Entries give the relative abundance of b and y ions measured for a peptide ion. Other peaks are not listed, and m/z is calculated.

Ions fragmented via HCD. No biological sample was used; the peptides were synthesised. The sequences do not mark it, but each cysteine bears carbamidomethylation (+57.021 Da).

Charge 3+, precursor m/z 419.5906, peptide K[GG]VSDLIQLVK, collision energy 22
147.11 12 y1+
215.13 2 b3++
244.17 6 y4++
246.18 9 y2+
272.64 2 b4++
300.71 10 y5++
342.21 10 b2+
357.25 6 y6++
359.27 15 y3+
385.72 3 b6++
429.25 4 b3+
449.75 3 b7++
458.28 2 y8++
487.32 73 y4+
506.30 2 b8++
544.27 34 b4+
600.41 37 y5+
657.36 100 b5+
713.49 6 y6+
770.44 9 b6+
828.52 6 y7+
898.50 5 b7+
915.55 4 y8+
1011.58 2 b8+

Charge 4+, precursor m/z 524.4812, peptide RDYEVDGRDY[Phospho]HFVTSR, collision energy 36
175.12 25 y1+
262.15 10 y2+
272.14 15 b2+
305.17 2 y5++
363.20 93 y3+
373.70 6 y6++
435.20 16 b3+
439.86 54 y10+++
462.27 100 y4+
495.22 29 y7++
496.20 27 b11+++
511.23 3 y12+++
553.75 65 b9++
554.24 20 y13+++
564.24 45 b4+
609.34 77 y5+
659.29 6 y10++
663.31 8 b5+
675.26 30 b10++
716.80 12 y11++
743.79 63 b11++
746.39 3 y6+
766.34 7 y12++
778.34 80 b6+
835.36 2 b7+

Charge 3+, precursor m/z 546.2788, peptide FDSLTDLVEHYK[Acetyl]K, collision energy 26
147.11 3 y1+
263.10 26 b2+
309.17 1 y4++
317.22 3 y2+
350.13 5 b3+
423.23 2 y6++
479.77 7 y7++
480.28 6 y3+
537.28 7 y8++
587.81 49 y9++
617.34 6 y4+
644.35 16 y10++
687.87 100 y11++
745.38 56 y12++
746.38 13 y5+
845.45 9 y6+
958.54 4 y7+
1073.56 6 y8+
1174.61 8 y9+

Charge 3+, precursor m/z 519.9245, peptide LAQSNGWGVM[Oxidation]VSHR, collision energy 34
175.12 43 y1+
185.13 55 b2+
312.18 17 y2+
313.19 9 b3+
323.16 20 y5++
372.69 8 y6++
399.21 65 y3+
400.22 8 b4+
401.21 26 y7++
494.25 18 y8++
498.28 57 y4+
522.76 20 y9++
579.78 8 y10++
623.29 32 y11++
645.31 71 y5+
687.32 11 y12++
722.84 21 y13++
744.38 23 y6+
801.40 100 y7+
814.38 10 b8+
987.48 17 y8+
1044.50 22 y9+
1158.55 9 y10+
1159.56 3 b11+
1245.58 11 y11+
1246.59 4 b12+

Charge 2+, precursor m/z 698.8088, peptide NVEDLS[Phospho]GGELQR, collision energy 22
175.12 19 y1+
214.12 97 b2+
303.18 21 y2+
343.16 35 b3+
416.26 22 y3+
458.19 38 b4+
545.30 11 y4+
571.27 22 b5+
592.25 47 y10++
602.33 15 y5+
641.79 21 y11++
659.35 36 y6+
826.35 75 y7+
939.43 25 y8+
981.36 5 b9+
1054.46 65 y9+
1183.50 100 y10+
1222.50 5 b11+

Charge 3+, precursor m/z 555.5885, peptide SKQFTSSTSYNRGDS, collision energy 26
106.05 17 y1+
216.13 28 b2+
221.08 5 y2+
278.10 2 y3+
296.66 8 b5++
340.17 5 b6++
344.19 11 b3+
356.16 25 y6++
383.69 5 b7++
399.67 32 y7++
434.20 15 y4+
450.20 26 y8++
477.73 4 b9++
491.26 16 b4+
493.71 9 y9++
537.23 4 y10++
548.24 93 y5+
587.75 4 y11++
592.31 15 b5+
616.28 2 b11++
679.34 18 b6+
694.33 7 b12++
711.31 94 y6+
722.84 4 b13++
725.32 2 y13++
766.37 16 b7+
780.36 25 b14++
789.36 2 y14++
798.34 100 y7+
867.42 10 b8+
899.39 23 y8+
954.45 7 b9+
986.42 8 y9+
1073.45 5 y10+